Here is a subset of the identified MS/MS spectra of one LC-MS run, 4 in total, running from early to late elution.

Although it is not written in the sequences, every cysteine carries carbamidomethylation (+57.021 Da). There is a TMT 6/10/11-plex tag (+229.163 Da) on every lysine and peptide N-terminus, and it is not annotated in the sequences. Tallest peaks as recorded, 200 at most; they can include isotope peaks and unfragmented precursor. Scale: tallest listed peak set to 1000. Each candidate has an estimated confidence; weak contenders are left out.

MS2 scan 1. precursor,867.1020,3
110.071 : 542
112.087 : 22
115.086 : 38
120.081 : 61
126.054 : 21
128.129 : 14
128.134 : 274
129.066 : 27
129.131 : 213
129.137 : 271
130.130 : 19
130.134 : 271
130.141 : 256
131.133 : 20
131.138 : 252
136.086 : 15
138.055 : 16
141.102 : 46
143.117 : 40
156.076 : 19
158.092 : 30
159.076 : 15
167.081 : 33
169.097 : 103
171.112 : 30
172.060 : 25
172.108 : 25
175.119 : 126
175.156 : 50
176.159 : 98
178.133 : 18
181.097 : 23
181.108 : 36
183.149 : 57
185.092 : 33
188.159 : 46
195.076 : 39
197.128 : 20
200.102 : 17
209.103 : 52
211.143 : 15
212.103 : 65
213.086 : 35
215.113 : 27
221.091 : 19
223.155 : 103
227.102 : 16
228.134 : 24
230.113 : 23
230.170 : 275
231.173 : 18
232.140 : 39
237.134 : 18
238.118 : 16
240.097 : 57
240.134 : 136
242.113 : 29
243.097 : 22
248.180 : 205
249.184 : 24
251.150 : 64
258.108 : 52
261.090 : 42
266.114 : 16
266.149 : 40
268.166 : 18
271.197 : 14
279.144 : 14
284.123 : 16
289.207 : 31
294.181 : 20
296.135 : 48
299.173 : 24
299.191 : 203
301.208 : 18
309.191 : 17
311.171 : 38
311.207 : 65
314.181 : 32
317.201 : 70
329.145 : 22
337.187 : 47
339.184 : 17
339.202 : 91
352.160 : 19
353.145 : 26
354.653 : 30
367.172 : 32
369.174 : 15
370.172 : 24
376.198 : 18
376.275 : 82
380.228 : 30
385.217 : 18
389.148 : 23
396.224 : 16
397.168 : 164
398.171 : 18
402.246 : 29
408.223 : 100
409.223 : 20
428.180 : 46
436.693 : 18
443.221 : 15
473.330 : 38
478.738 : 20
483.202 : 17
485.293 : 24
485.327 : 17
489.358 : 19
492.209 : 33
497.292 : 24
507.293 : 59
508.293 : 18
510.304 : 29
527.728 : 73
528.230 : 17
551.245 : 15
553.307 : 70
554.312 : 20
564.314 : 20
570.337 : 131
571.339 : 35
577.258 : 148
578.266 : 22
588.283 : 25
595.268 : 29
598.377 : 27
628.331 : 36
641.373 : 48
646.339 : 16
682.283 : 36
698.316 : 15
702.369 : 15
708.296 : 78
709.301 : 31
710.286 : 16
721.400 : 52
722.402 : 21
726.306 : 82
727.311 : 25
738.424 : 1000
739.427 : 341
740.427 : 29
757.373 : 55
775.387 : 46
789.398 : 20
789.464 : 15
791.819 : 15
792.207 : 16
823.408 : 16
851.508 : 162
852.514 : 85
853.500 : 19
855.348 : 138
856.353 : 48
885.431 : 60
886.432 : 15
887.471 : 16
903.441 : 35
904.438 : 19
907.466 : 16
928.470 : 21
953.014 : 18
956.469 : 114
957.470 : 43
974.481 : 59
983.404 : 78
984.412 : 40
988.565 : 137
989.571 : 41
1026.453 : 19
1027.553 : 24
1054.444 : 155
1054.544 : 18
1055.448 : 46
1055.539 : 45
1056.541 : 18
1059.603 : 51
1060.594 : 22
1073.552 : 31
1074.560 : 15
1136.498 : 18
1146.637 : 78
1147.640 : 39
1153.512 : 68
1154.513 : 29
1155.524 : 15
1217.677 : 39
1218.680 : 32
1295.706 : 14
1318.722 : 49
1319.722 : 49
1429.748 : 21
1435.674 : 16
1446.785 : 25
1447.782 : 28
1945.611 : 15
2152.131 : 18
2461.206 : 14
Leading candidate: S[Phospho]PTMEQAVQTASAHLPAPAAVGR - 0.98
Matched intensity: 76%
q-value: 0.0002
Peak annotations: immonium H at 110.07; immonium R-NH3 at 112.09; reporter ion at 128.13; reporter ion at 128.13; reporter ion at 129.13; reporter ion at 129.14; reporter ion at 130.13; reporter ion at 130.13; reporter ion at 130.14; reporter ion at 131.13; reporter ion at 131.14; int. PA-CO at 141.10; int. AV-CO at 143.12; y1-NH3 at 158.09; int. AS at 159.08; int. PA at 169.10; int. AV at 171.11; int. QA-CO at 172.11; y1 at 175.12; int. AH-CO at 181.11; int. LP-CO at 183.15; int. QA at 200.10; int. AH at 209.10; int. LP at 211.14; int. QT-H2O at 212.10; y2-NH3 at 215.11; int. HL-CO at 223.16; int. VQ at 228.13; int. QT at 230.11; whole tag at 230.17; whole tag M+1 at 231.17; y2 at 232.14; int. EQ-H2O at 240.10; int. APA at 240.13; int. HL at 251.15; int. EQ at 258.11; int. ME at 261.09; int. PAP at 266.15; int. SAH at 296.14; int. QAV at 299.17; int. APAA at 311.17; y3-NH3 at 314.18; int. EQA at 329.15; int. PAPA at 337.19; int. PAAV at 339.20; int. ASAH at 367.17; a1 at 369.17; y4-NH3 at 385.22; int. MEQ at 389.15; int. PAAVG at 396.22; b1 at 397.17; b1 M+1 at 398.17; y4 at 402.25; int. PAPAA at 408.22; int. PAPAA M+1 at 409.22; b3-H3PO4 at 497.29; int. PAPAAV at 507.29; int. PAPAAV M+1 at 508.29; y6-NH3 at 553.31; y6-NH3 M+1 at 554.31; y6 at 570.34; y6 M+1 at 571.34; b3-H2O at 577.26; b3-H2O M+1 at 578.27; b3 at 595.27; b4-H3PO4 at 628.33; y7 at 641.37; a4 at 698.32; b4-H2O at 708.30; b4-H2O M+1 at 709.30; y8-NH3 at 721.40; y8-NH3 M+1 at 722.40; b4 at 726.31; b4 M+1 at 727.31; y8 at 738.42; y8 M+1 at 739.43; y8 M+2 at 740.43; b5-H3PO4 at 757.37; y9 at 851.51; y9 M+1 at 852.51; b5 at 855.35; b5 M+1 at 856.35; b6-H3PO4 at 885.43; b6-H3PO4 M+1 at 886.43; b7-H3PO4 at 956.47; b7-H3PO4 M+1 at 957.47; b6 at 983.40; b6 M+1 at 984.41; y10 at 988.57; y10 M+1 at 989.57; a7 at 1026.45; b7 at 1054.44; b7 M+1 at 1055.45; b8-H3PO4 at 1055.54; b8-H3PO4 M+1 at 1056.54; y11 at 1059.60; b8-NH3 at 1136.50; y12 at 1146.64; y12 M+1 at 1147.64; b8 at 1153.51; b8 M+1 at 1154.51; b8 M+2 at 1155.52; y13 at 1217.68; y13 M+1 at 1218.68; y14 at 1318.72; y14 M+1 at 1319.72; y15-NH3 at 1429.75; y15 at 1446.79; y15 M+1 at 1447.78

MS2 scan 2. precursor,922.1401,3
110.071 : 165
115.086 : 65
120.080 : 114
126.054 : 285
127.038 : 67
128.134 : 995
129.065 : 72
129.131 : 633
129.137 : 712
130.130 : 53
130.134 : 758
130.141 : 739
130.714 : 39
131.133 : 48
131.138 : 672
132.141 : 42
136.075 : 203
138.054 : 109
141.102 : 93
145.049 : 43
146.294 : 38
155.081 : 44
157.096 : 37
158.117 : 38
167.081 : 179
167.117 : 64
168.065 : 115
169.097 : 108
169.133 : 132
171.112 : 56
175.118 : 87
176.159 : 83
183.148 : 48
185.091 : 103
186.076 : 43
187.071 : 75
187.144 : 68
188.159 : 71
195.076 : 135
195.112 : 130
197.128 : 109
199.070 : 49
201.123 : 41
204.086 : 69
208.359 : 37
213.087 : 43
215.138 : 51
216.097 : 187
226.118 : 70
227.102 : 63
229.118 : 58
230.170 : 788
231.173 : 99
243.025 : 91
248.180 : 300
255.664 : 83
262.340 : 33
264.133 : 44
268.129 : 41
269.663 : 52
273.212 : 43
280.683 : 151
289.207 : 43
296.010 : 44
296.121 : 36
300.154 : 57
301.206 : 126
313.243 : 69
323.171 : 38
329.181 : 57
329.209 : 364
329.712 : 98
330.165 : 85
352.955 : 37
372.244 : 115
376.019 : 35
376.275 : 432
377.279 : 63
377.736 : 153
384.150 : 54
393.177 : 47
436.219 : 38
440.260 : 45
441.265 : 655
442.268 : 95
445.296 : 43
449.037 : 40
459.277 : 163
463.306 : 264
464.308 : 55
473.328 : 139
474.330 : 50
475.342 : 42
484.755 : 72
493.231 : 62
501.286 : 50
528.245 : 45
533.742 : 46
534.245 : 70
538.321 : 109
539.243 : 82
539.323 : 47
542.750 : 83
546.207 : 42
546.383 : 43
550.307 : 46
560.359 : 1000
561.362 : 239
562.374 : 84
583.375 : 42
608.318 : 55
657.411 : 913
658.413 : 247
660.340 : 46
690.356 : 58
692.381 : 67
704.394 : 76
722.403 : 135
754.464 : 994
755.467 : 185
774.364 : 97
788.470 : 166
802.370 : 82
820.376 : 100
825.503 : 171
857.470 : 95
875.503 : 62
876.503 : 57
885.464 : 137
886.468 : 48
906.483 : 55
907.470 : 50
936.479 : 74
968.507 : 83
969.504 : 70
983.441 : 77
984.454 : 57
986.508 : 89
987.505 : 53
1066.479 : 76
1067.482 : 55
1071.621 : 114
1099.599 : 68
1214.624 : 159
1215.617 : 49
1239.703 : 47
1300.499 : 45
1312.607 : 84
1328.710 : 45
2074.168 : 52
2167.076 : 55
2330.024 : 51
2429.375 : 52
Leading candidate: AAS[Phospho]PPSYTLDLGESQLAPPPSK - 0.90
Matched intensity: 72%
Peak annotations: reporter ion at 128.13; reporter ion at 129.13; reporter ion at 129.14; reporter ion at 130.13; reporter ion at 130.13; reporter ion at 130.14; reporter ion at 131.13; reporter ion at 131.14; reporter ion M+1 at 132.14; immonium Y at 136.08; int. AP-CO at 141.10; int. PS-CO at 157.10; int. PS-H2O at 167.08; int. PP-CO at 167.12; int. AP at 169.10; int. LG at 171.11; int. PS at 185.09; int. GE at 187.07; int. TL-CO at 187.14; int. PP at 195.11; int. TL-H2O at 197.13; int. LD-CO at 201.12; int. TL at 215.14; int. SQ at 216.10; int. LD at 229.12; whole tag at 230.17; whole tag M+1 at 231.17; a1 at 273.21; y3++ at 280.68; int. LGE at 300.15; b1 at 301.21; int. SQL at 329.18; y4++ at 329.21; y4++ M+1 at 329.71; int. TLD at 330.17; b2 at 372.24; y1 at 376.28; y1 M+1 at 377.28; y5++ at 377.74; b3-H3PO4 at 441.27; b3-H3PO4 M+1 at 442.27; y2-H2O at 445.30; y2 at 463.31; y2 M+1 at 464.31; int. YTLD at 493.23; b4-H3PO4 at 538.32; b3 at 539.24; b4-H3PO4 M+1 at 539.32; y3 at 560.36; y3 M+1 at 561.36; y4 at 657.41; y4 M+1 at 658.41; b6-H3PO4 at 722.40; y5 at 754.46; y5 M+1 at 755.47; b6-H2O at 802.37; b6 at 820.38; y6 at 825.50; b7-H3PO4 at 885.46; b7-H3PO4 M+1 at 886.47; b7 at 983.44; b8-H3PO4 at 986.51; b8-H3PO4 M+1 at 987.51; b8-H2O at 1066.48; b8-H2O M+1 at 1067.48; b9-H3PO4 at 1099.60; b10-H3PO4 at 1214.62; b10-H3PO4 M+1 at 1215.62; b10 at 1312.61

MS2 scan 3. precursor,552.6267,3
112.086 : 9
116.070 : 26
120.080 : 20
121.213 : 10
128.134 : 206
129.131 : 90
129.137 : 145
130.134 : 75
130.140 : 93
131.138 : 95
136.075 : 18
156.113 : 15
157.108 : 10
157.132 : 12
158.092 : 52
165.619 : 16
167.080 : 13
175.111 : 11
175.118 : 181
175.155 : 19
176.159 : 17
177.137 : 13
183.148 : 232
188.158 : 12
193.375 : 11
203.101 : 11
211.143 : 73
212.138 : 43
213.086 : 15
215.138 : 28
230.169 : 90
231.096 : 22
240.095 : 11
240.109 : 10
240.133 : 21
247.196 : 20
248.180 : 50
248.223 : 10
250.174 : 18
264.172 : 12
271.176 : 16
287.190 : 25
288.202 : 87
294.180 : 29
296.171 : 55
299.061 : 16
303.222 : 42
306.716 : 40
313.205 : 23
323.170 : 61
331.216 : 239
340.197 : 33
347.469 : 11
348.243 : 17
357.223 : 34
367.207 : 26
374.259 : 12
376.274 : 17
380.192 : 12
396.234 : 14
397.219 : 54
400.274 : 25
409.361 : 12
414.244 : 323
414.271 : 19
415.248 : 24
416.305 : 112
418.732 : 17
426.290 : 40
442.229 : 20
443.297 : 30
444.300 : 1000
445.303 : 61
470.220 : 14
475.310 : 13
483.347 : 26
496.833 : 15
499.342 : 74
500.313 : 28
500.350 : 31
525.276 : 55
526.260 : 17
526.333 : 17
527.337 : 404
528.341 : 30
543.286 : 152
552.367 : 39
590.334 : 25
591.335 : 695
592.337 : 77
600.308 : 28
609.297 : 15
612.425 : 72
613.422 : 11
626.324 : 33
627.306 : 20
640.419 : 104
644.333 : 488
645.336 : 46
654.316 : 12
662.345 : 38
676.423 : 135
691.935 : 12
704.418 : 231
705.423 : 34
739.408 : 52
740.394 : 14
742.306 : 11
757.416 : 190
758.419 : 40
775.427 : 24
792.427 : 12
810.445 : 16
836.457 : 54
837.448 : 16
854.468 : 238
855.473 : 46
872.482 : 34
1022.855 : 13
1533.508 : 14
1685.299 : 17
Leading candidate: TLM[Oxidation]LPLTEGS[Phospho]LR - 0.99
Matched intensity: 78%
Peak annotations: immonium R-NH3 at 112.09; reporter ion at 128.13; reporter ion at 129.13; reporter ion at 129.14; reporter ion at 130.13; reporter ion at 130.14; reporter ion at 131.14; y1-H2O at 157.11; y1-NH3 at 158.09; y1 at 175.12; int. LP-CO at 183.15; int. TE-CO at 203.10; int. LP at 211.14; int. TE-H2O at 213.09; int. LT at 215.14; whole tag at 230.17; int. TE at 231.10; y2-NH3 at 271.18; y2 at 288.20; a1 at 303.22; b1 at 331.22; y3-H3PO4 at 357.22; y4-H3PO4 at 414.24; y4-H3PO4 M+1 at 415.25; a2 at 416.31; b2-H2O at 426.29; b2 at 444.30; b2 M+1 at 445.30; b3-CH4SO at 527.34; b3-CH4SO M+1 at 528.34; y5-H3PO4 at 543.29; b3 at 591.34; b3 M+1 at 592.34; b4-CH4SO at 640.42; y6-H3PO4 at 644.33; y6-H3PO4 M+1 at 645.34; y11-H2O++ at 654.32; a4 at 676.42; b4 at 704.42; b4 M+1 at 705.42; y6 at 742.31; y7-H3PO4 at 757.42; y7-H3PO4 M+1 at 758.42; y8-H3PO4 at 854.47; y8-H3PO4 M+1 at 855.47

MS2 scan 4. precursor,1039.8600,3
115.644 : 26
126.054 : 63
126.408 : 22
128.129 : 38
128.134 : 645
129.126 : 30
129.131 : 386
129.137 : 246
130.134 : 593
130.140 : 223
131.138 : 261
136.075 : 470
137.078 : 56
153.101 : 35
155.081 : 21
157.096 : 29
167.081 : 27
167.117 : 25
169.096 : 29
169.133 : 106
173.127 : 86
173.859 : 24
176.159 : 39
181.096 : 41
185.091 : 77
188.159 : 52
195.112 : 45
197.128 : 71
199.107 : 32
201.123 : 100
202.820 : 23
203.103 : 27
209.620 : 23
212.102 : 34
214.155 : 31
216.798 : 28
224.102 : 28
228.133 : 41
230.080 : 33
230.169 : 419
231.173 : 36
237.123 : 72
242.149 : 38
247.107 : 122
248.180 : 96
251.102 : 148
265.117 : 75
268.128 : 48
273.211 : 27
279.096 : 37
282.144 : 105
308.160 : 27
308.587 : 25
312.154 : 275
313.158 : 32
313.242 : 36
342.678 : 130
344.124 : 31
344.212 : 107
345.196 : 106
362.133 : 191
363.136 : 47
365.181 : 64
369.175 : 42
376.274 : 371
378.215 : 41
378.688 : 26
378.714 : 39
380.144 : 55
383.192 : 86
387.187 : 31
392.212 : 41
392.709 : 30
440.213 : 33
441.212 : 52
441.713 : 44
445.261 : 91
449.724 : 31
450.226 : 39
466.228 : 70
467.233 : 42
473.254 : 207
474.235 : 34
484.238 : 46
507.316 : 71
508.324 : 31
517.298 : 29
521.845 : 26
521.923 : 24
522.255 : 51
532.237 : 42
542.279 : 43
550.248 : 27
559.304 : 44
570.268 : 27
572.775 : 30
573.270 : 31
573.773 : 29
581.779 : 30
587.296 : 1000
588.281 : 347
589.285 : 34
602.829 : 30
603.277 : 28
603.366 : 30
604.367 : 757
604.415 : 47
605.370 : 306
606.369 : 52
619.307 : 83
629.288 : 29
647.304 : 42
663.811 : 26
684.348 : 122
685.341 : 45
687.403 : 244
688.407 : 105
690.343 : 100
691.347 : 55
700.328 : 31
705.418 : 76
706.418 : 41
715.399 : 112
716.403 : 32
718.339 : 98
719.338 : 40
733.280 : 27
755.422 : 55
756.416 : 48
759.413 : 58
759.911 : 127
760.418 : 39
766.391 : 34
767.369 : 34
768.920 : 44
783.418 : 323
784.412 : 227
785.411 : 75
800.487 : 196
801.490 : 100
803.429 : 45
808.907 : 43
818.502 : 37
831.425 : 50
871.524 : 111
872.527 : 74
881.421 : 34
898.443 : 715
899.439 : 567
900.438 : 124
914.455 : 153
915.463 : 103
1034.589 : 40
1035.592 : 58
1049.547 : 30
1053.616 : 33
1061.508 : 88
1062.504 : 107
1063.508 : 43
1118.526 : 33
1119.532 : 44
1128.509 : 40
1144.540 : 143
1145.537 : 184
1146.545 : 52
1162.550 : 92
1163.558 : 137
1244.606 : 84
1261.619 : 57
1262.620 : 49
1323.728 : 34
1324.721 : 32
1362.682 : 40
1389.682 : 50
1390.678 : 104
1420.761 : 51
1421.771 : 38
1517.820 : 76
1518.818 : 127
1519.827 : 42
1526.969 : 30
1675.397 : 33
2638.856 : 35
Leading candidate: NENPVDYTVQIPPSTTYAIT[Phospho]PMK - 0.99
Matched intensity: 72%
Peak annotations: reporter ion at 128.13; reporter ion at 128.13; reporter ion at 129.13; reporter ion at 129.13; reporter ion at 129.14; reporter ion at 130.13; reporter ion at 130.14; reporter ion at 131.14; immonium Y at 136.08; immonium Y M+1 at 137.08; int. PS-CO at 157.10; int. PS-H2O at 167.08; int. PP-CO at 167.12; int. PV-CO at 169.13; int. TV-CO at 173.13; int. PS at 185.09; int. PP at 195.11; int. PV at 197.13; int. TV at 201.12; int. TT at 203.10; int. NP at 212.10; int. QI-CO at 214.16; int. VQ at 228.13; whole tag at 230.17; whole tag M+1 at 231.17; int. YT-CO at 237.12; int. QI at 242.15; int. YT-H2O at 247.11; int. DY-CO at 251.10; int. YT at 265.12; int. DY at 279.10; int. PPS at 282.14; int. PVD at 312.15; int. PVD M+1 at 313.16; b1 at 344.21; int. DYT-H2O at 362.13; int. DYT-H2O M+1 at 363.14; y1 at 376.27; int. DYT at 380.14; int. PPST at 383.19; int. PSTT at 387.19; int. ENPV at 440.21; a2 at 445.26; b2 at 473.25; int. PPSTT at 484.24; y2 at 507.32; y2 M+1 at 508.32; int. PSTTY at 550.25; a3 at 559.30; b3-NH3 at 570.27; b3 at 587.30; y3 at 604.37; y3 M+1 at 605.37; y3 M+2 at 606.37; int. PPSTTY at 647.30; b4 at 684.35; y4-H3PO4 at 687.40; y4-H3PO4 M+1 at 688.41; a5 at 755.42; y12-H3PO4++ at 759.41; b5-NH3 at 766.39; y4-H2O at 767.37; b5 at 783.42; y5-H3PO4 at 800.49; y5-H3PO4 M+1 at 801.49; y6-H3PO4 at 871.52; y6-H3PO4 M+1 at 872.53; b6-NH3 at 881.42; b6 at 898.44; b6 M+1 at 899.44; b6 M+2 at 900.44; y7-H3PO4 at 1034.59; b7 at 1061.51; b7 M+1 at 1062.50; b7 M+2 at 1063.51; b8-H2O at 1144.54; b8-NH3 at 1145.54; b8-NH3 M+1 at 1146.55; b8 at 1162.55; b9-NH3 at 1244.61; b9 at 1261.62; b9 M+1 at 1262.62; b10 at 1389.68; y11-H3PO4 at 1420.76; y11-H3PO4 M+1 at 1421.77; y12-H3PO4 at 1517.82; y12-H3PO4 M+1 at 1518.82; y12-H3PO4 M+2 at 1519.83

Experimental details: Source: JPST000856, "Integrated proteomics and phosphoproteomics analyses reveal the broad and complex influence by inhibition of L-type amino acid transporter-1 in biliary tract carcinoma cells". Sample organism: Homo sapiens. Sample conditions: strain: KKU-213; material: biliary tract cancer cells; extract: IMAC phosphopeptide enrichment. The proteins were cleaved with trypsin. The instrument used was Q Exactive.